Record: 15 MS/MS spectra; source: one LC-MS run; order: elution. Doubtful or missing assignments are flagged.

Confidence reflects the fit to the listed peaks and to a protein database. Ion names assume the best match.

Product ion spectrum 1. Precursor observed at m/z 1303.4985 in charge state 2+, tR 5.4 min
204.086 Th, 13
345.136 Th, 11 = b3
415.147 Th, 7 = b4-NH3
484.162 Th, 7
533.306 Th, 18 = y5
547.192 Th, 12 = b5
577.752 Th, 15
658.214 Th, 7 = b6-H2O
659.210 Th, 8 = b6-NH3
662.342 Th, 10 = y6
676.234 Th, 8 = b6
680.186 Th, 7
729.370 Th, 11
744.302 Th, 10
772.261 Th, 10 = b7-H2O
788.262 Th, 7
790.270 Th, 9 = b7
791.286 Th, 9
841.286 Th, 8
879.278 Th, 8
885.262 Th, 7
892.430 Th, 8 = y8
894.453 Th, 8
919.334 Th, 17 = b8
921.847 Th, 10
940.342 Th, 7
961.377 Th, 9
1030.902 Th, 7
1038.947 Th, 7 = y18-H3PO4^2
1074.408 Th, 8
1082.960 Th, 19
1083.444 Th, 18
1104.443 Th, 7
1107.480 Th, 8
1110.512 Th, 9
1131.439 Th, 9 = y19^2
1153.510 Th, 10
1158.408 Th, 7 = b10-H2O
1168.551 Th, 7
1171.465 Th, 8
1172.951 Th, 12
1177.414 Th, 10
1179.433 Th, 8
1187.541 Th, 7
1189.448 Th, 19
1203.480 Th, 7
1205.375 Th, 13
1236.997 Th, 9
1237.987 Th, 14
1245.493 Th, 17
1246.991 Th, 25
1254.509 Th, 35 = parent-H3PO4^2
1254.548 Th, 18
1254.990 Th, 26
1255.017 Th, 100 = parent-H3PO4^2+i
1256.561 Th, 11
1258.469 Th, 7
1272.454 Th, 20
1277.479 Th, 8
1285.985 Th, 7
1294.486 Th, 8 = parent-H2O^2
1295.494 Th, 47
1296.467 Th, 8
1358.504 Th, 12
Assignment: TQDSDENEQEQQS[Phospho]DTEEGSNKK, 0.90

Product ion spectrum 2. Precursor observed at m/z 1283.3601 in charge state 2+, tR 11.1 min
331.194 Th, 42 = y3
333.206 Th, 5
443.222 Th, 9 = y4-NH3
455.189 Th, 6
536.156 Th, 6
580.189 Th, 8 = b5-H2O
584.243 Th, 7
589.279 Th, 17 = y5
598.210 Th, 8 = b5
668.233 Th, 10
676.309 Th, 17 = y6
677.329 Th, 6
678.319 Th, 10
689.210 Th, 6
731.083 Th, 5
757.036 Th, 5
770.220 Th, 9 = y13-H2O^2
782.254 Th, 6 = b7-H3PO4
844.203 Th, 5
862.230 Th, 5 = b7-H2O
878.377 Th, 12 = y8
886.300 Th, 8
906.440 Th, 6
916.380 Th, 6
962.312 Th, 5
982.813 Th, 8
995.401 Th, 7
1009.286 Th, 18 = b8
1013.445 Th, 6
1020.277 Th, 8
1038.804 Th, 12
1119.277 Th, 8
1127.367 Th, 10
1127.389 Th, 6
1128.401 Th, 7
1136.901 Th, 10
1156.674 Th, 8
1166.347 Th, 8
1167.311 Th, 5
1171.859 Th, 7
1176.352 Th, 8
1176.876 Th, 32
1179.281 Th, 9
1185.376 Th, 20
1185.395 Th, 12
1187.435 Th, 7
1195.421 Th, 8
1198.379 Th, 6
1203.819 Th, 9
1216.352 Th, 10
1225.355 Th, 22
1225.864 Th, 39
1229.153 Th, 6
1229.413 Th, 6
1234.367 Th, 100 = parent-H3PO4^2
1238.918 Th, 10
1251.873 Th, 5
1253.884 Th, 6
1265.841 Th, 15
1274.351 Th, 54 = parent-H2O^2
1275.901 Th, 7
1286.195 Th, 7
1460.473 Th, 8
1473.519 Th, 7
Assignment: ESEHDS[Phospho]DES[Phospho]S[Phospho]DDDSDSEEPSK, 0.60 / ES[Phospho]EHDSDES[Phospho]S[Phospho]DDDSDSEEPSK, 0.10 / ESEHDS[Phospho]DESS[Phospho]DDDS[Phospho]DSEEPSK, 0.05 / ESEHDS[Phospho]DES[Phospho]SDDDS[Phospho]DSEEPSK, 0.05
Positional isomers that this scan does not fully resolve.

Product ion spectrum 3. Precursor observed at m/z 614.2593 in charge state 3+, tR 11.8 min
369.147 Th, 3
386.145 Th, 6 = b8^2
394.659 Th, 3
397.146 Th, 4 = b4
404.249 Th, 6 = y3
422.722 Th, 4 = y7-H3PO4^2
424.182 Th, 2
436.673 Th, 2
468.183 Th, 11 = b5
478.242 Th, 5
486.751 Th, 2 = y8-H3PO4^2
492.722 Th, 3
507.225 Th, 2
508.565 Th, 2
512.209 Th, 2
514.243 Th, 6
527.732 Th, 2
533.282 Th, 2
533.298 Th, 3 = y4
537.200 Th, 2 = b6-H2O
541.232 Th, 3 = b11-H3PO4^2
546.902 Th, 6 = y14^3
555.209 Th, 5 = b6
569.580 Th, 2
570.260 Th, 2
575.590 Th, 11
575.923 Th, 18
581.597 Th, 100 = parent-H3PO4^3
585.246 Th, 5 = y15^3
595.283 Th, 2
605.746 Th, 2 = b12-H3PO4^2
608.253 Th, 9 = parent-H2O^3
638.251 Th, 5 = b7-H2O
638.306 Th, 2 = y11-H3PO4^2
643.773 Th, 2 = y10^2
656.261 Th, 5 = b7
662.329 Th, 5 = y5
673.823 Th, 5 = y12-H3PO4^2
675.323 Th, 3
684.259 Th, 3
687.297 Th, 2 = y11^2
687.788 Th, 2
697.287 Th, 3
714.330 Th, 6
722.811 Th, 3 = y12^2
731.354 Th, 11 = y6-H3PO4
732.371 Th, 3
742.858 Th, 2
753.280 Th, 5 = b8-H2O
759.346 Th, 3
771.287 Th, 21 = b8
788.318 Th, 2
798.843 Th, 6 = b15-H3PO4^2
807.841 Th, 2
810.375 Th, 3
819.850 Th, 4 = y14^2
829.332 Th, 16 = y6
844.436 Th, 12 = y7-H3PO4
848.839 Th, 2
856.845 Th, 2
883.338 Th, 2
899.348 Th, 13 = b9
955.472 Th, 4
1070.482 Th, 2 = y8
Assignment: SN[Deamidated]GHASTDQLS[Phospho]EEKEK, 0.90

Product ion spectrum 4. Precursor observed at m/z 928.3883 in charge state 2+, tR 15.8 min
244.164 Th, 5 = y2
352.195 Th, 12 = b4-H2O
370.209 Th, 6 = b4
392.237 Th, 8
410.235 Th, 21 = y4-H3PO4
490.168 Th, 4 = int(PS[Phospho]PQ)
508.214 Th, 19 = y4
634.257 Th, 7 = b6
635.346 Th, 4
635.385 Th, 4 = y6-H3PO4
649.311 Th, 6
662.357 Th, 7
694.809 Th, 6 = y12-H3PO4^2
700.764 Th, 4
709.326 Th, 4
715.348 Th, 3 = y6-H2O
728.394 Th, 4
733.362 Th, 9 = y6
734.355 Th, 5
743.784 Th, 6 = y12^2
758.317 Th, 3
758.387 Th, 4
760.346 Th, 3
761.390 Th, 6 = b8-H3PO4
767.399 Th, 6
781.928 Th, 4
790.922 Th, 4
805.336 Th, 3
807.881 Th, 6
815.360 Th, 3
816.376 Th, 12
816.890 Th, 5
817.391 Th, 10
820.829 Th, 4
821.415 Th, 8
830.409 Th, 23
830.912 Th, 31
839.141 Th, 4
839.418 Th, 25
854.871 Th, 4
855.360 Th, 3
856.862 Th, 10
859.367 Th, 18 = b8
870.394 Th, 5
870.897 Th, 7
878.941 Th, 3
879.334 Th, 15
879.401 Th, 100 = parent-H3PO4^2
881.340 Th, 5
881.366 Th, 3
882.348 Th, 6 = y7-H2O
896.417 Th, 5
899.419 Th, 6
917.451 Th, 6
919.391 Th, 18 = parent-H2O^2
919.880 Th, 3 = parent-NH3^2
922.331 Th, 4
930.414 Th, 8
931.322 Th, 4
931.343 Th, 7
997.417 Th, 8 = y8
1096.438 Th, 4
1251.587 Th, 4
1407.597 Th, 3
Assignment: GSPKPS[Phospho]PQPS[Phospho]PKPS[Phospho]PK, 0.65 / GS[Phospho]PKPSPQPS[Phospho]PKPS[Phospho]PK, 0.20
Positional isomers that this scan does not fully resolve.

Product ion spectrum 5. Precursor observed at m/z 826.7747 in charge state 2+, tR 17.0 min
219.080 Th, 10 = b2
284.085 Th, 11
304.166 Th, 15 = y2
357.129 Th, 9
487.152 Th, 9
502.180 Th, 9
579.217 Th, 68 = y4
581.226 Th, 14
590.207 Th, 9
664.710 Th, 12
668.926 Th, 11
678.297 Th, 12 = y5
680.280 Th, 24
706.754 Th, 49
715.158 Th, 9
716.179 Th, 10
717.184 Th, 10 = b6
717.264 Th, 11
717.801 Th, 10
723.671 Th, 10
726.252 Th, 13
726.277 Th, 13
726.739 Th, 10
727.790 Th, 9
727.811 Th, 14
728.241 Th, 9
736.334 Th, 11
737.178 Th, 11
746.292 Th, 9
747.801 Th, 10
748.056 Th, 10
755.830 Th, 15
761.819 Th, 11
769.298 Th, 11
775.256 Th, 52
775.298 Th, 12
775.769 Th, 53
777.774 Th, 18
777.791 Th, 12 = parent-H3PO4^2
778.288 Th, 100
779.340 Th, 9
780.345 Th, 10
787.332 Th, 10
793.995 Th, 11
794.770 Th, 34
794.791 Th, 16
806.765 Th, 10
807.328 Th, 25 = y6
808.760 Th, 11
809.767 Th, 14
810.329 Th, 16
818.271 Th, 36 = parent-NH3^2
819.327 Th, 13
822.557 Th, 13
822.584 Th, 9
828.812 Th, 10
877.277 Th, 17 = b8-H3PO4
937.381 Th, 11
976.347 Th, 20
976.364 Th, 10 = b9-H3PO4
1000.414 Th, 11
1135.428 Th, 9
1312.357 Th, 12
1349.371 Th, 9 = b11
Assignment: M[Oxidation]ASDS[Phospho]EEEVC[Carbamidomethyl]DER, 0.55 / M[Oxidation]AS[Phospho]DSEEEVC[Carbamidomethyl]DER, 0.40
Positional isomers that this scan does not fully resolve.

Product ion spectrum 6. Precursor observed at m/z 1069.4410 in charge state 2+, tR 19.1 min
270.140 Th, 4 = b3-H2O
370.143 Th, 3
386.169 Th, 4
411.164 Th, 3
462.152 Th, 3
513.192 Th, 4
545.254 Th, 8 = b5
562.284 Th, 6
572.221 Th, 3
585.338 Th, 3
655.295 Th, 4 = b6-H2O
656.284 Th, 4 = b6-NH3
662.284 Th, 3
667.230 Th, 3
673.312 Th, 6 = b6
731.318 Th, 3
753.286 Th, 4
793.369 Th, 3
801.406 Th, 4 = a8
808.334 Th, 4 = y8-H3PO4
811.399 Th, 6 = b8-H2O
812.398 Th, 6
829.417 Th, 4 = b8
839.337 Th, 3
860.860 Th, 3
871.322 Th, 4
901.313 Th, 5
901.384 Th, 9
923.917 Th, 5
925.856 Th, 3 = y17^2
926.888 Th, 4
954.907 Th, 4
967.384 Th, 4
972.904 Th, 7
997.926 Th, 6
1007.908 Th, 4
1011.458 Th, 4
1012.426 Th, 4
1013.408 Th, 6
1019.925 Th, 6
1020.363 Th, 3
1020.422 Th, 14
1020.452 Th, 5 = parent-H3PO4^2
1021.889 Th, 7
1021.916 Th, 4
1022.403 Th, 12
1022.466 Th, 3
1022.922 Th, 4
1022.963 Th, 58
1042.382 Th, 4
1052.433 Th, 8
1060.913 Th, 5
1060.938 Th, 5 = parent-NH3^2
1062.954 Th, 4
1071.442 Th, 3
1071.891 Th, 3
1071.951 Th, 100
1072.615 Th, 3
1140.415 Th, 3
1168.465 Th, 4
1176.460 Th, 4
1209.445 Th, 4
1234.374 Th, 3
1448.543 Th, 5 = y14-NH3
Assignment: SSIQEQGVTSNTSDSESSS[Phospho]K, 0.25 / SSIQEQGVTSNTSDSESS[Phospho]SK, 0.15 / SSIQEQGVTSNTSDSES[Phospho]SSK, 0.15 / SSIQEQGVTSNTSDS[Phospho]ESSSK, 0.05
Positional isomers that this scan does not fully resolve.

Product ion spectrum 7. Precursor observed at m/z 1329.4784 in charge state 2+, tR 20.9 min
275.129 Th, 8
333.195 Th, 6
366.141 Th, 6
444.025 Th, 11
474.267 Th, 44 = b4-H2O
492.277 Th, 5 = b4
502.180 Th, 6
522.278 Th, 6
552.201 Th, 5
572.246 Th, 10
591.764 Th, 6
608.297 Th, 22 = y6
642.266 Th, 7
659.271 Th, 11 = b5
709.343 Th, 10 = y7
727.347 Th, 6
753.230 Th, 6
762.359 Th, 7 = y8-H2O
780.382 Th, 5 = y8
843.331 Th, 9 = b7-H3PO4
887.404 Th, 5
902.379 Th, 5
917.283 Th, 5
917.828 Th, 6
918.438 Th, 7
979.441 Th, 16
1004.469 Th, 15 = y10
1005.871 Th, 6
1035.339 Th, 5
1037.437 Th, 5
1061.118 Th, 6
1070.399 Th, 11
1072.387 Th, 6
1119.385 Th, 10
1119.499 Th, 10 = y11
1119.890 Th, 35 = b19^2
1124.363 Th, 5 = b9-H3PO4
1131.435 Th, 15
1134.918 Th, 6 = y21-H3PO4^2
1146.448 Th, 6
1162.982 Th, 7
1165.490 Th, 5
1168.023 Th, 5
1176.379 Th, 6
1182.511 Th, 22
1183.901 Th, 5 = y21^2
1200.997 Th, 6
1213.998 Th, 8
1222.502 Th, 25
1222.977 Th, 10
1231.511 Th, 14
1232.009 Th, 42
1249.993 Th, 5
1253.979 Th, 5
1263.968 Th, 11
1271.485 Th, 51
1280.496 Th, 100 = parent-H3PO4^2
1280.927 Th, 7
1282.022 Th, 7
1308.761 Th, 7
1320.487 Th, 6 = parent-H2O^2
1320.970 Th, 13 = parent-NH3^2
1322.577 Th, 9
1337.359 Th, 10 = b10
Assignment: KYSIS[Phospho]S[Phospho]DNS[Phospho]DTTDSHATSTSASR, 0.65 / KYS[Phospho]ISS[Phospho]DNS[Phospho]DTTDSHATSTSASR, 0.30
Positional isomers that this scan does not fully resolve.

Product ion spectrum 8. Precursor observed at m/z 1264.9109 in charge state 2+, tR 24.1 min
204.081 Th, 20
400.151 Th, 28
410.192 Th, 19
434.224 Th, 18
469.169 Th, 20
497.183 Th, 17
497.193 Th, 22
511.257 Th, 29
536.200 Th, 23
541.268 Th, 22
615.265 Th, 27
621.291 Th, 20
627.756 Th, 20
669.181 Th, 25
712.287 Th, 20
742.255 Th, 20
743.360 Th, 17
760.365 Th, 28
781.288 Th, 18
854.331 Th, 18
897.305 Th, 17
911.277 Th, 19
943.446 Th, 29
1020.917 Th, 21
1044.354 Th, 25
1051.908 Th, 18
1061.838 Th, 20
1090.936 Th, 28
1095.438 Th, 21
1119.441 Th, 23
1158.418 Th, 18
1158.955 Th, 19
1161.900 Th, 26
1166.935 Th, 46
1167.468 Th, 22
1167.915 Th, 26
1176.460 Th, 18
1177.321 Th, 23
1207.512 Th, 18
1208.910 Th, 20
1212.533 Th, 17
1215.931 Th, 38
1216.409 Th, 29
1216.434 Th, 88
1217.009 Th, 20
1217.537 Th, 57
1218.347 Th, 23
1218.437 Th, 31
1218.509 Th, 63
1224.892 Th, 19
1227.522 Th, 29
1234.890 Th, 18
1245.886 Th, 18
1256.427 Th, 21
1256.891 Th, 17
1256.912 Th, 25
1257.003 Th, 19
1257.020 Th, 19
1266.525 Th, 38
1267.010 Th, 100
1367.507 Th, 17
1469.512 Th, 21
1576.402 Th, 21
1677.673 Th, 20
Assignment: no peptide assigned

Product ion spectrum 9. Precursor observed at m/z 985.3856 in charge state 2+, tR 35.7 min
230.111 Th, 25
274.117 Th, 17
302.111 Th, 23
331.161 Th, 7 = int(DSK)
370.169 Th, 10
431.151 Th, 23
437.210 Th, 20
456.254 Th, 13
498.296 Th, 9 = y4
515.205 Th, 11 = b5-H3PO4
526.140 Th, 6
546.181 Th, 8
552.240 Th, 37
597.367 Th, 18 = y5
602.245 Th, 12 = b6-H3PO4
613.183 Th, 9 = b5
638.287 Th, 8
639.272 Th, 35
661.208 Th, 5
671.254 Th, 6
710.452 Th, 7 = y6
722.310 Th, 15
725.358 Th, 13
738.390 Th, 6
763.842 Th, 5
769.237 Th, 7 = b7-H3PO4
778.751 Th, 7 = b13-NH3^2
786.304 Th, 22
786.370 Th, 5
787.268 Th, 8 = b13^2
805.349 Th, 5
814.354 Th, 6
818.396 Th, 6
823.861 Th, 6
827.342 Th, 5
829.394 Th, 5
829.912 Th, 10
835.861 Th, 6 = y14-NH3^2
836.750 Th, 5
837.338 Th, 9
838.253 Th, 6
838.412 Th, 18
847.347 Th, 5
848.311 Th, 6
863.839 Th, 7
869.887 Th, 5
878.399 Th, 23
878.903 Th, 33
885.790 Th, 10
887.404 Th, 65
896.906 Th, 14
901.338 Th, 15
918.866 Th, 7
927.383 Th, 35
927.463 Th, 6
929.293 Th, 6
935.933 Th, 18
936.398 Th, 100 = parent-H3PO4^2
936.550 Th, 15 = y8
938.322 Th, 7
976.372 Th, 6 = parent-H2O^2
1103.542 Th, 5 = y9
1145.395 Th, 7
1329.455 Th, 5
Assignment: S[Phospho]DDSKSS[Phospho]S[Phospho]PELVTHLK, 0.60 / S[Phospho]DDSKS[Phospho]SS[Phospho]PELVTHLK, 0.15 / SDDS[Phospho]KSS[Phospho]S[Phospho]PELVTHLK, 0.05
Positional isomers that this scan does not fully resolve.

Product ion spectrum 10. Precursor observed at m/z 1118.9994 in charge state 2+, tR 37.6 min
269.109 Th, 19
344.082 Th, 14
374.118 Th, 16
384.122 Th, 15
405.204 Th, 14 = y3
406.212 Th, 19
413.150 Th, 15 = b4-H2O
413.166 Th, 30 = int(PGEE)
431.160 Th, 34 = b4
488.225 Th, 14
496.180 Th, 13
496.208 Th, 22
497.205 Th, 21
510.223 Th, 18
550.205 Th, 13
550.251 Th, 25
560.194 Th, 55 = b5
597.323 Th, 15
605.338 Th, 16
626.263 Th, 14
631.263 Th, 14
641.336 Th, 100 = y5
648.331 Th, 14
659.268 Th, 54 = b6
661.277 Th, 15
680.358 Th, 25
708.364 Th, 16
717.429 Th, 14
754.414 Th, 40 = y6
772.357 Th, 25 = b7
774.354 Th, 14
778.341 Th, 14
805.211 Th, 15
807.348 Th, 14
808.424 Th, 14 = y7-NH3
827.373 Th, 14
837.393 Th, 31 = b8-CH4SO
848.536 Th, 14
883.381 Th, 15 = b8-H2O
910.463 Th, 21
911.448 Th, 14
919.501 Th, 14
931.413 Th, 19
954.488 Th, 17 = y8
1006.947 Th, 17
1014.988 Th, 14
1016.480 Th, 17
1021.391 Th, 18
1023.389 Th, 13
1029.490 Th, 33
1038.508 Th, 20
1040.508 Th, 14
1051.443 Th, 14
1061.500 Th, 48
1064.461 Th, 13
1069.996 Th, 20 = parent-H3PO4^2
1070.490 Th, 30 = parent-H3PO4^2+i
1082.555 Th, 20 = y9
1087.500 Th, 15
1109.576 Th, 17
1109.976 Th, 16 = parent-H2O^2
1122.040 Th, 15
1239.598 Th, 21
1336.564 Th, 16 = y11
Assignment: M[Oxidation]PGEEVLESS[Phospho]QEALHVTER, 0.75 / M[Oxidation]PGEEVLES[Phospho]SQEALHVTER, 0.20
Positional isomers that this scan does not fully resolve.

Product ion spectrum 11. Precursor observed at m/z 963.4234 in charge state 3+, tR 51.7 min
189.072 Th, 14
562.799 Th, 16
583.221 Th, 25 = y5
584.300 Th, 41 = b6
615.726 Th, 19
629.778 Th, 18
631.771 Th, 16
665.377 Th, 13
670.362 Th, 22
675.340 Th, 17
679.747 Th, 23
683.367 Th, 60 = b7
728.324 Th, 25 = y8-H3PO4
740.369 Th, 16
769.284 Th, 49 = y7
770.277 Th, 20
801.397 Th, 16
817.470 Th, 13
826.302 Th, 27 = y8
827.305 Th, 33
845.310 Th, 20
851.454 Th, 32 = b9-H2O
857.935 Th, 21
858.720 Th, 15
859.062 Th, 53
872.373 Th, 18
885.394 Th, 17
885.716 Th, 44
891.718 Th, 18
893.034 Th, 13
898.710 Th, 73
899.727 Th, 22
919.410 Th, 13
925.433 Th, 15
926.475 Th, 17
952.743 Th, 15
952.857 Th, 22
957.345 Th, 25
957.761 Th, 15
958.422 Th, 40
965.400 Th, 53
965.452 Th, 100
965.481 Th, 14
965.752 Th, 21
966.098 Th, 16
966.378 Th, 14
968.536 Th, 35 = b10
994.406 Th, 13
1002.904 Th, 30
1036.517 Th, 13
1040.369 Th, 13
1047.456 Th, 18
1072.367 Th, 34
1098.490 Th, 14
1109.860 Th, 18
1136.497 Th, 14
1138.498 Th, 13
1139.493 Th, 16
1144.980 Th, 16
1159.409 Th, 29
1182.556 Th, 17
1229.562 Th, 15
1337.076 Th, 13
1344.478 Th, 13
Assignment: SIPTNAVSVVSSVDSAQASDM[Oxidation]GGES[Phospho]PGSR, 0.50 / SIPTNAVSVVSSVDSAQASDM[Oxidation]GGESPGS[Phospho]R, 0.10
Positional isomers that this scan does not fully resolve.

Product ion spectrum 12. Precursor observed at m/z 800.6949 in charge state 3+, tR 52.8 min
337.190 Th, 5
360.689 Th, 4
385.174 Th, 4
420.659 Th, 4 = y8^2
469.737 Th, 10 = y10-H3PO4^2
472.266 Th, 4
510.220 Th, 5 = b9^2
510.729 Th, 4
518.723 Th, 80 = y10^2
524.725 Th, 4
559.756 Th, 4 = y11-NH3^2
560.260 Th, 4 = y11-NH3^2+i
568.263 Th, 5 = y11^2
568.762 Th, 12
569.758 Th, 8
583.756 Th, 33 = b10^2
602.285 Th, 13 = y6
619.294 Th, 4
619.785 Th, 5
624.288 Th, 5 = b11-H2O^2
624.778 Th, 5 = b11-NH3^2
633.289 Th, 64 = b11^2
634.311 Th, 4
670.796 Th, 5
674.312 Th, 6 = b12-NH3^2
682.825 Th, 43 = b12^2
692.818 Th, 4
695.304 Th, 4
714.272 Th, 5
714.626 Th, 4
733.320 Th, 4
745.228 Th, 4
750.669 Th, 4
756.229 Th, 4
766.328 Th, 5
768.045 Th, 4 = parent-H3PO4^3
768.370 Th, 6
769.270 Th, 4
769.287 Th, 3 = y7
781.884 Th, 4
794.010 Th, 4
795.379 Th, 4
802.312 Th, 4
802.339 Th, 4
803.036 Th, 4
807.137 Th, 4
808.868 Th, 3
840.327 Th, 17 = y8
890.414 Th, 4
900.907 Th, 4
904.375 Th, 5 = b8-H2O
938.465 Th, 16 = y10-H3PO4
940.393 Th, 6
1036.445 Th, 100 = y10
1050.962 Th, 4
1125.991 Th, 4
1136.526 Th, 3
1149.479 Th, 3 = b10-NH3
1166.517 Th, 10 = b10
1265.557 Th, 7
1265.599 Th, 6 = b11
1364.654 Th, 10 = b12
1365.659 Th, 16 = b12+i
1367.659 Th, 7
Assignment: NEEHIPDSPFVVPVAS[Phospho]PSGDAR, 0.90

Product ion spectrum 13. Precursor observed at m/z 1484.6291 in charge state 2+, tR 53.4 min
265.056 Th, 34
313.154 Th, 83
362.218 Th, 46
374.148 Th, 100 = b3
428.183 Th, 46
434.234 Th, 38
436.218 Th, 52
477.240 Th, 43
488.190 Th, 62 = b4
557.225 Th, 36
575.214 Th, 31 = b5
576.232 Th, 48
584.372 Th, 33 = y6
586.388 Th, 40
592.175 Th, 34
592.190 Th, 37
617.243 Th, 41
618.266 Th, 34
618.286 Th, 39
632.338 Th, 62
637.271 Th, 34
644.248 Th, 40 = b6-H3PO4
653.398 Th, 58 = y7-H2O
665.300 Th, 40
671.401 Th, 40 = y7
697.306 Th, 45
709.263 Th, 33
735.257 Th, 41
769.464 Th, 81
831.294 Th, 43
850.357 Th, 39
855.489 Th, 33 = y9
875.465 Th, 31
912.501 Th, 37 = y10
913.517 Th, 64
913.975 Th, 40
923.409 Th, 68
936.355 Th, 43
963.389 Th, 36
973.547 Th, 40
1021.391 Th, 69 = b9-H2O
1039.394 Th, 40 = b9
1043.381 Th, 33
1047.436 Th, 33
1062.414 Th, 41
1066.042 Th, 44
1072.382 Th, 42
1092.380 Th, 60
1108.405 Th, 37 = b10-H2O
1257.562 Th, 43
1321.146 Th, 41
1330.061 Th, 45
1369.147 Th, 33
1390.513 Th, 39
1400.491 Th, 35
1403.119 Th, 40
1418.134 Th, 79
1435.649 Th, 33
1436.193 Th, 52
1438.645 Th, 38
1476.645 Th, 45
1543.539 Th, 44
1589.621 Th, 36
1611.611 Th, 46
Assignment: MQNNSS[Phospho]PSISPNTSFTS[Phospho]DGSPSPLGGIK at M+1, 0.25 / MQNNSS[Phospho]PSISPNTSFT[Phospho]SDGSPSPLGGIK at M+1, 0.15 / MQNNSS[Phospho]PSISPNTS[Phospho]FTSDGSPSPLGGIK at M+1, 0.15 / MQNNSS[Phospho]PSIS[Phospho]PNTSFTSDGSPSPLGGIK at M+1, 0.10
Positional isomers that this scan does not fully resolve.

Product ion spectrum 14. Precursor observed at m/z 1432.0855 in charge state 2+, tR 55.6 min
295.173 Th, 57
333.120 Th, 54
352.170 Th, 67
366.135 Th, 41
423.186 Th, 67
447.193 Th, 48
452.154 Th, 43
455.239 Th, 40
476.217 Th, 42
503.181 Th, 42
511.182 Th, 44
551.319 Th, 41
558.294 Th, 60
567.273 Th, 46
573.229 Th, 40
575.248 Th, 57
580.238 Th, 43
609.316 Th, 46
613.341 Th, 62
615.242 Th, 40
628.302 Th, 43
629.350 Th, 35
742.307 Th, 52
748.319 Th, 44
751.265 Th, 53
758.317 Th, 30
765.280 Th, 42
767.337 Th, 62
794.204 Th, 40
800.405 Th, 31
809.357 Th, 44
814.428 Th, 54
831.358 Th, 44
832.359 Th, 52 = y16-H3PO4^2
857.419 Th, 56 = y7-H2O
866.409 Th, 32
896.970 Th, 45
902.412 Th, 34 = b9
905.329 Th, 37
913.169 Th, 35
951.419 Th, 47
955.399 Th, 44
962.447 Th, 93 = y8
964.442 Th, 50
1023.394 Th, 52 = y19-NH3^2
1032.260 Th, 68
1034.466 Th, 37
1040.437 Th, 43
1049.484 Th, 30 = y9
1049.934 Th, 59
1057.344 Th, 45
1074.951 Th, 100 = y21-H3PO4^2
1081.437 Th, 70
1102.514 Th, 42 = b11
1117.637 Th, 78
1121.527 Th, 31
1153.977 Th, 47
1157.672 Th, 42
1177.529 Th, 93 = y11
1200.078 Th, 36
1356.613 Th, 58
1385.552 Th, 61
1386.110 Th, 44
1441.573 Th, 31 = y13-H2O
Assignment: GM[Oxidation]EGLISPTEAMGNS[Phospho]N[Deamidated]GASSSC[Carbamidomethyl]PGWLR, 0.50 / GM[Oxidation]EGLISPTEAMGN[Deamidated]S[Phospho]NGASSSC[Carbamidomethyl]PGWLR, 0.05

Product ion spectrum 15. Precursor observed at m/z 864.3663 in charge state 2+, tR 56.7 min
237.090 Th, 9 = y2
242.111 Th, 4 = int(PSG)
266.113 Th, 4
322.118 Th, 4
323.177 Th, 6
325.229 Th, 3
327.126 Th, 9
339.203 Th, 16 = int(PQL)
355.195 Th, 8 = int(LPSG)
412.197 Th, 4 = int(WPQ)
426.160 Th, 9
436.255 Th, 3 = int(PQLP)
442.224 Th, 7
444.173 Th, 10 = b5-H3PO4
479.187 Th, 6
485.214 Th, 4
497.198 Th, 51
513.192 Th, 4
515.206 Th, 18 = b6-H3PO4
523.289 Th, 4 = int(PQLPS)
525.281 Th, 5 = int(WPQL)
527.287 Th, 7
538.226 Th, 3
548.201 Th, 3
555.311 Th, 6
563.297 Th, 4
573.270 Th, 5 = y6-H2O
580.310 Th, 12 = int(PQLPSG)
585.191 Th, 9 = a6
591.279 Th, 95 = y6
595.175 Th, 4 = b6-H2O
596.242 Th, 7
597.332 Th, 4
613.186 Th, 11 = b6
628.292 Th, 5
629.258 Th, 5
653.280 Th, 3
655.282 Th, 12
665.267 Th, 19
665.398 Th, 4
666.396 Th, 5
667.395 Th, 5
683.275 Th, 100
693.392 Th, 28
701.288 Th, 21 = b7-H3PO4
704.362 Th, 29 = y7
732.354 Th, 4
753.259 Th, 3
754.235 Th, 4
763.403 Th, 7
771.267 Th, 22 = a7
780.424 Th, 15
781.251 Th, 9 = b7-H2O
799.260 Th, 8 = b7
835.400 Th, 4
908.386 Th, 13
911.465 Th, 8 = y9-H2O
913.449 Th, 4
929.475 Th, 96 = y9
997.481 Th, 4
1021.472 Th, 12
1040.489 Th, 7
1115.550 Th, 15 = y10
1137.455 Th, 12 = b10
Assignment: STS[Phospho]EGAWPQLPSGLSM, 0.60 / ST[Phospho]SEGAWPQLPSGLSM, 0.15 / S[Phospho]TSEGAWPQLPSGLSM, 0.10
Positional isomers that this scan does not fully resolve.

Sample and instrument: The sample comes from Homo sapiens. The peptides come from proteins digested with trypsin. Instrument used: autoflex.